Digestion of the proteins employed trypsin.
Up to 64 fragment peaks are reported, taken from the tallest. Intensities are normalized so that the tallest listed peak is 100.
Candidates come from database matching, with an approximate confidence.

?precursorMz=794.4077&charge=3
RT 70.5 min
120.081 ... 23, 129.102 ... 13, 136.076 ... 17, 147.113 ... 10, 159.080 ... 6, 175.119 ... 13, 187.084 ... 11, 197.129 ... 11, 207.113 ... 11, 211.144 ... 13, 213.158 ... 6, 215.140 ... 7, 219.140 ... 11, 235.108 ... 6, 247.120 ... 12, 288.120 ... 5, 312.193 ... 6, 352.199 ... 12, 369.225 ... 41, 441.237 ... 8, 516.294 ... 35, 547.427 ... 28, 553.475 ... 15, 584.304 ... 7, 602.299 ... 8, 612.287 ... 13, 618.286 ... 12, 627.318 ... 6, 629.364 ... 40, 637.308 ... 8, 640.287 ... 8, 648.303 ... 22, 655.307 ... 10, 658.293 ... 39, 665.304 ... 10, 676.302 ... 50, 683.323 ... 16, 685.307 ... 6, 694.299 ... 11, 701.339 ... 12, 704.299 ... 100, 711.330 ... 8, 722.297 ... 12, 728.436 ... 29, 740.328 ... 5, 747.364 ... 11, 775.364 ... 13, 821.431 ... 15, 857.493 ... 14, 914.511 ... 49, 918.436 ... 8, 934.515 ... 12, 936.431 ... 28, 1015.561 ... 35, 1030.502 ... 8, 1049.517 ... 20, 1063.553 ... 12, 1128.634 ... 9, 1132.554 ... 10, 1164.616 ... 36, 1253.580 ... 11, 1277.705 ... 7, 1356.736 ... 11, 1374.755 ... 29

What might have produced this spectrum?
1) AYTEKDDLITCLTGEVIFPPR (confidence 99%)

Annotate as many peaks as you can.
y1 175.119 | y3 369.225 | y4 516.294 | y7 857.493 | y8 914.511 | y9 1015.561 | y10 1128.634 | b2 235.108 | b8 936.431 | b9 1049.517 | b11 1253.580 | y3-NH3 352.199 | b10-H2O 1132.554 | b11-H2O^2 618.286 | a2 207.113 | internal TGE 288.120 | Imm-F 120.081 | Imm-Y 136.076

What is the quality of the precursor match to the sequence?
theoretical_mz=794.4068; error=+1.2 ppm.

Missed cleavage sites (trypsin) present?
The missed-cleavage count is 1, with no cut after K5.

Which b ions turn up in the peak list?
b2, b8, b9 and b11.

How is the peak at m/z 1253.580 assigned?
m/z 1253.580 corresponds to b11, i.e. the first 11 residues (AYTEKDDLITC), charge 1+.